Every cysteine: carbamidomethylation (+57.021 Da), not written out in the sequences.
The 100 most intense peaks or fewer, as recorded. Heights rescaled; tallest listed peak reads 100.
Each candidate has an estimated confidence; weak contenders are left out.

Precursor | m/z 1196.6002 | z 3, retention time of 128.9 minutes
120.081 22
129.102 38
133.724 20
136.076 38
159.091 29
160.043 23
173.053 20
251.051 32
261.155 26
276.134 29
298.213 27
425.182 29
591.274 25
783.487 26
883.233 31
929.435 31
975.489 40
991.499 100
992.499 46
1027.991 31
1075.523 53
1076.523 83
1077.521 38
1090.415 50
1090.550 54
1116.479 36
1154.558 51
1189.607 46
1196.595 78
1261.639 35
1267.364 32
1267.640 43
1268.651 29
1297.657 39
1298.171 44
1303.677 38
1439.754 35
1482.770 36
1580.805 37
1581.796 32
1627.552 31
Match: FGGYAQSGLLAEITPDKAFQ(-17.03)DKLYPFTWDAVR
Reliability: speculative, 35%
Neutral mass: 3586.779 Da
Ion assignments: F immonium at 120.081, Y immonium at 136.076, W immonium at 159.091, internal LLA at 298.213, b4 at 425.182, b19-NH3++ at 975.489, y8 at 991.499, y8 M+1 at 992.499, y18++ at 1090.550, y9 at 1154.558, precursor+++ at 1196.595, y10 at 1267.640, y10 M+1 at 1268.651, y22++ at 1297.657, y26++ at 1482.770

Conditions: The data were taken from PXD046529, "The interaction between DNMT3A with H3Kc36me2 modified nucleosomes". organism=Homo sapiens. DNMT3A1(1-427):H3Kc36me2 nucleosome complex cross-linked with EDC/sulfo-NHS, high-MW SDS-PAGE bands excised, trypsin digested, StageTip desalted; EASY-Spray 50 cm C18 nanoLC, Orbitrap Fusion Lumos, DDA, HCD, high/high acquisition. Experimental condition: material: recombinant DNMT3A1 (1-427) in complex with H3Kc36me2 nucleosomes; treatment: EDC/sulfo-NHS cross-linking; extract: gel bands above DNMT3A1 1-427, tryptic digest. Digestion protease: trypsin. MS/MS acquired on Orbitrap Fusion Lumos.